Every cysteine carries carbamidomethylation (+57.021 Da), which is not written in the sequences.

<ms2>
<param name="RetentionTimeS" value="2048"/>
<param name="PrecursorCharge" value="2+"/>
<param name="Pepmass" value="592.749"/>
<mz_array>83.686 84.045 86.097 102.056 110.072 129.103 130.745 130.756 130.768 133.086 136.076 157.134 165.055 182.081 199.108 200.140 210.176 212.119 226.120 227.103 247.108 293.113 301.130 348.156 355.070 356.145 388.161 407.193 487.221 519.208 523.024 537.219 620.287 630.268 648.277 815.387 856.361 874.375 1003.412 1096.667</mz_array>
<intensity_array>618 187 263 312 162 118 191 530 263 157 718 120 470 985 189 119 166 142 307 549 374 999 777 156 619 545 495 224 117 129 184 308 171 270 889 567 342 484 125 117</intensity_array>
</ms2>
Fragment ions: y2-H2O (293.113), y1 (182.081), b5 (648.277), b2 (301.130), imm(Y) (136.076), internal PE (227.103), internal PEE (356.145), b3 (388.161), b7 (874.375), b7-H2O (856.361), imm(E) (102.056), y4 (537.219), b5-H2O (630.268), internal PE-CO (199.108), imm(E-H2O) (84.045), a5 (620.287), imm(H) (110.072), internal SPY (348.156), y4-H2O (519.208), b8 (1003.412), internal PYPE (487.221)
Hits: {"YHSPYPEEY": "confident"}
Formula: C56H69N11O18; Protein match: Histone acetyltransferase KAT7 (KAT7, O95251); Position in protein: 351-359; Observed mass: 1183.483 Da

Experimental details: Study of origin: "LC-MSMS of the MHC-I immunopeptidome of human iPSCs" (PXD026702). Species: Homo sapiens. Sample details: strain: hiPSC22; material: cells; treatment: interferon gamma; dose: 40 ng/mL; time: 72 hours; extract: MHC class I immunoprecipitation (W6/32). Sample preparation did not include digestion with a protease. The mass spectrometer was Q Exactive HF.